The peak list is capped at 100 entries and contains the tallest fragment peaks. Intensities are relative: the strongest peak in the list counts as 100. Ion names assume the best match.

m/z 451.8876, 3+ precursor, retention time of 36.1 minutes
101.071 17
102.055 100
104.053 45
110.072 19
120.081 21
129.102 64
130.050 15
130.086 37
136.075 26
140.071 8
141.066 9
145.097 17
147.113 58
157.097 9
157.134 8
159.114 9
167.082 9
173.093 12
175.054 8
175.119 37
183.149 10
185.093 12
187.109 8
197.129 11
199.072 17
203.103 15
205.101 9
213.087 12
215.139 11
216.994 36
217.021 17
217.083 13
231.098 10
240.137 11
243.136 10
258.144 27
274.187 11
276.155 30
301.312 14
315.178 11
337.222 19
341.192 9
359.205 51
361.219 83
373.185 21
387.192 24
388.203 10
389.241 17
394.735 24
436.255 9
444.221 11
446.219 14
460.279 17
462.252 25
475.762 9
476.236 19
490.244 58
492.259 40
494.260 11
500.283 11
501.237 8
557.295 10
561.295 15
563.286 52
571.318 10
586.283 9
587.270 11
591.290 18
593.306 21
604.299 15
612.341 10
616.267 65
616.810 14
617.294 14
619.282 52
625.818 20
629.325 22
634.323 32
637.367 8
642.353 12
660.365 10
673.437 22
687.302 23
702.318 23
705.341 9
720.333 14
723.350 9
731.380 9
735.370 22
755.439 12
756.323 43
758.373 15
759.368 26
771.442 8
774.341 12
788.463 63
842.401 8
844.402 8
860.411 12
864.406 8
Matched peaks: y1 = 147.113 | y2 = 276.155 | y3 = 389.241 | y4 = 460.279 | y5 = 563.286 | y6 = 634.323 | y7 = 735.370 | y8 = 864.406 | b3 = 359.205 | b4 = 490.244 | b5 = 619.282 | b6 = 720.333 | y1-H2O = 129.102 | y1-NH3 = 130.086 | y2-H2O = 258.144 | y6-NH3 = 617.294 | b3-H2O = 341.192 | b6-H2O = 702.318 | b7-NH3 = 774.341 | a4 = 462.252 | a5 = 591.290 | precursor-NH3^3 = 446.219 | Imm-E = 102.055 | Imm-M = 104.053
Best candidate: RTTMETACALEK
How sure: very strong, 99%
Modifications: none | Calculated mass: 1352.6428 Da | Precursor error: -1.4 ppm | Bonds covered: 9 of 11 | Order not shown by the fragments: R1-T3

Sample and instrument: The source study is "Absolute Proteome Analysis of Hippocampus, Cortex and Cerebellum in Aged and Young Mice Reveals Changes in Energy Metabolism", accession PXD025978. The sample derives from Mus musculus. Peptides were generated by digestion with trypsin. Run on Q Exactive HF, fragmented with HCD.